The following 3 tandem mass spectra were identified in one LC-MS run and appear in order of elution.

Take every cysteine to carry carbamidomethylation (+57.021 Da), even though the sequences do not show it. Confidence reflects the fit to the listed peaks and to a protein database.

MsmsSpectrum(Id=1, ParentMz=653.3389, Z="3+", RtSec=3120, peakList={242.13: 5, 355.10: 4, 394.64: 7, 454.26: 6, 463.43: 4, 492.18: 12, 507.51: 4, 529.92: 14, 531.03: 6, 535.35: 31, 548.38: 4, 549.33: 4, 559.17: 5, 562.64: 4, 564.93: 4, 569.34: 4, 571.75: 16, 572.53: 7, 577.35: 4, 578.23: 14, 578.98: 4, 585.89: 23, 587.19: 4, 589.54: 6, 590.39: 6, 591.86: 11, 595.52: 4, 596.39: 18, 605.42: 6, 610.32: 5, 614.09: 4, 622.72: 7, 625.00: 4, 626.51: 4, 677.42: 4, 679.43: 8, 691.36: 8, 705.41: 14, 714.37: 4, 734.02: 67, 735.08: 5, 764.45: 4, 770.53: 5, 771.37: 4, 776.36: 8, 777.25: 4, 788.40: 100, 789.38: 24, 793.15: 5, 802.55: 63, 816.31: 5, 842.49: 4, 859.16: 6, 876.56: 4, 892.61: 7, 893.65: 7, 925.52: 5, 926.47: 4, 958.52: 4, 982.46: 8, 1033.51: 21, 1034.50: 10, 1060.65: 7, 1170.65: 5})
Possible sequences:
#1 [Formyl]-VNIHGGAVSLGHPIGMSGAR 85%
Mods: formylation on the N-terminus
Molecular formula: C83H136N28O25S
Calculated monoisotopic mass: 1956.9952 Da
Error: -0.2 ppm
Bond coverage: 13 of 19
Measured neutral mass: 1956.995 Da
What each peak is: y8 = 788.40 | y16++ = 734.02 | y17++ = 802.55 | y17+++ = 535.35 | y8 M+1 = 789.38 | b12++ = 585.89 | b11 = 1033.51 | b18+++ = 571.75 | y6 = 578.23 | y15++ = 705.41 | b4 = 492.18 | y12++ = 591.86 | b11 M+1 = 1034.50 | y7 = 691.36 | b8 = 776.36 | y10 = 982.46 | b19++ = 892.61 | y18++ = 859.16 | b2 = 242.13 | b12 = 1170.65 | y9 = 925.52 | b5 = 549.33 | b8 M+1 = 777.25 | b3 = 355.10 | b10-H2O = 958.52 | y11++ = 548.38

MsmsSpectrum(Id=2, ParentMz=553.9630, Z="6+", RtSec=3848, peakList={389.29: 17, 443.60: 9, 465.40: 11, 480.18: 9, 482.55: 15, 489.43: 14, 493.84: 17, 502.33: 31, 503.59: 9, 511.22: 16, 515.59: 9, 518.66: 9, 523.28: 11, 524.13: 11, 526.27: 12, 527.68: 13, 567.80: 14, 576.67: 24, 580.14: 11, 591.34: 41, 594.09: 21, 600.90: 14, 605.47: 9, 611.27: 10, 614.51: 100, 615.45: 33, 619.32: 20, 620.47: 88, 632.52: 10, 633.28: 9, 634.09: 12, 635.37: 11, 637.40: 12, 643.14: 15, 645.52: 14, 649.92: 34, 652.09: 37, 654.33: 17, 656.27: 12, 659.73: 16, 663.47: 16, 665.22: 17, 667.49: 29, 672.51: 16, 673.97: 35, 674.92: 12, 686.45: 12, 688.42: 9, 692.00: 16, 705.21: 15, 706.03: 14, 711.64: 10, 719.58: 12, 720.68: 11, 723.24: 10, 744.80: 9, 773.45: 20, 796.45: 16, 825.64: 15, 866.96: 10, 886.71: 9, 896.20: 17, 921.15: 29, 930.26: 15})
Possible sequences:
#1 IVVHMAHALKPGEFGLASICNGGGGASALLIEK as its M+1 isotope 90%
Mods: only the fixed ones
Molecular formula: C147H241N41O42S2
Calculated monoisotopic mass: 3316.7424 Da
Bond coverage: 7 of 32
Measured neutral mass: 3317.734 Da (M+1 peak)
What each peak is: b18+++ = 620.47 | b17+++ = 591.34 | y14++ = 673.97 | y4 = 502.33 | y7 = 773.45 | y3 = 389.29 | b18++ = 930.26 | y6 = 686.45 | b17++ = 886.71

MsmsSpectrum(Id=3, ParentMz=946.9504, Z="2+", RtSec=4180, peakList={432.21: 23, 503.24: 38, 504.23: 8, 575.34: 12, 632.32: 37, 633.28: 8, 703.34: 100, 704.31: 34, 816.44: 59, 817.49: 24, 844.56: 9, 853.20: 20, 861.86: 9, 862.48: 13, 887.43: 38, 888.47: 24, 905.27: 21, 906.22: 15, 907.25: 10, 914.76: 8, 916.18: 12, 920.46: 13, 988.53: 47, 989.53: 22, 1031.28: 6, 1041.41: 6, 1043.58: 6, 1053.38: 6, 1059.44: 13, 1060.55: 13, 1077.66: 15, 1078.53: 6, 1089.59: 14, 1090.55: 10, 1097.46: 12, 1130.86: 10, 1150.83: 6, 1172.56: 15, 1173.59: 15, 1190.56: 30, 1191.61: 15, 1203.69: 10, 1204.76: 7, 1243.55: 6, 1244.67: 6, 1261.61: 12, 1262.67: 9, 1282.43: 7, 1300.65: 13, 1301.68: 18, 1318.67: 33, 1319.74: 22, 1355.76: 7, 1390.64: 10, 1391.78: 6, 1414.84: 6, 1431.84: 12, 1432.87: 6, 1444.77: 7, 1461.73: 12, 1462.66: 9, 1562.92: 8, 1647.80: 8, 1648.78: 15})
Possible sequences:
#1 AVCMLS[Formyl]NTTAIAEAWAR 90%
Mods: formylation on S6
Molecular formula: C80H129N23O26S2
Calculated monoisotopic mass: 1891.8921 Da
Error: -3.1 ppm
Bond coverage: 14 of 16
Measured neutral mass: 1891.886 Da
What each peak is: y6 = 703.34 | y7 = 816.44 | y9 = 988.53 | y4 = 503.24 | y8 = 887.43 | y5 = 632.32 | y6 M+1 = 704.31 | y12 = 1318.67 | b11 = 1190.56 | y8 M+1 = 888.47 | y7 M+1 = 817.49 | y3 = 432.21 | y9 M+1 = 989.53 | y12 M+1 = 1319.74 | b8 = 905.27 | y12-NH3 = 1301.68 | b11-H2O = 1172.56 | b11 M+1 = 1191.61 | b8 M+1 = 906.22 | y10 = 1089.59 | b10-H2O = 1059.44 | y12-H2O = 1300.65 | b12 = 1261.61 | y13 = 1431.84 | b14 = 1461.73 | b5 = 575.34 | b13 = 1390.64 | y11 = 1203.69 | y10 M+1 = 1090.55 | b12 M+1 = 1262.67 | y15++ = 861.86 | b14 M+1 = 1462.66 | b15 = 1647.80 | y14 = 1562.92 | y5 M+1 = 633.28 | y4 M+1 = 504.23 | y11 M+1 = 1204.76 | b14-NH3 = 1444.77 | y13-NH3 = 1414.84 | y13 M+1 = 1432.87 | b12-NH3 = 1244.67 | b13 M+1 = 1391.78 | b12-H2O = 1243.55

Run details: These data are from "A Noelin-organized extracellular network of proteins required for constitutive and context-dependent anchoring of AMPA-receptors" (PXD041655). Species listed for the study: Mus musculus and Rattus norvegicus. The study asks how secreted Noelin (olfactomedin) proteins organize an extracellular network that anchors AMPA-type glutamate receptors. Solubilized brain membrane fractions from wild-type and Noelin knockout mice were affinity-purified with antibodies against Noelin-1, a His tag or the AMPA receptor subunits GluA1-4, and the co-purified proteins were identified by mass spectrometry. Protease: trypsin. Fragmentation = CID. Fragment tolerance: 0.5 m/z.